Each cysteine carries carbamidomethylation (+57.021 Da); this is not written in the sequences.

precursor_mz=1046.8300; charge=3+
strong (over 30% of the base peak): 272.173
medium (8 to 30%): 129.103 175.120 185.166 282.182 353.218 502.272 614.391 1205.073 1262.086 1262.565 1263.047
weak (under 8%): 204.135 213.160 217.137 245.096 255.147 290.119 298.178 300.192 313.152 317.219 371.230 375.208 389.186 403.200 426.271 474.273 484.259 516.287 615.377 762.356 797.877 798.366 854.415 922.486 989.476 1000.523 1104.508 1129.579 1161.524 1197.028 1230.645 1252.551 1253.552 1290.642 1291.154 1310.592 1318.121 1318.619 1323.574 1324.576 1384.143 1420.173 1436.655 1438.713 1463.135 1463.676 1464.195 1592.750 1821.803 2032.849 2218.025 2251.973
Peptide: VLSAMINSNDDNGVLAGNWSGTYTGGRDPR at M+1
P(correct): 0.50
Other contenders: VLSAMINSN[Deamidated]DDNGVLAGNWSGTYTGGRDPR (0.20); VLSAMIN[Deamidated]SNDDNGVLAGNWSGTYTGGRDPR (0.20)
Ion assignments, assuming the first: [(175.120, "y1"), (272.173, "y2"), (762.356, "y14 2+"), (797.877, "y15 2+"), (854.415, "y16 2+"), (989.476, "y19 2+"), (1104.508, "y21 2+"), (1161.524, "y22 2+"), (1262.086, "y24 2+"), (1318.619, "y25 2+"), (1384.143, "y26 2+"), (213.160, "b2"), (300.192, "b3"), (371.230, "b4"), (502.272, "b5"), (255.147, "y2-NH3"), (1253.552, "y24-NH3 2+"), (282.182, "b3-H2O"), (353.218, "b4-H2O"), (484.259, "b5-H2O"), (185.166, "a2"), (474.273, "a5"), (290.119, "int SAM"), (403.200, "int LSAM")]

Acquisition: Organism of origin: Homo sapiens. Proteolytic enzyme: trypsin. Peptides were fragmented with HCD.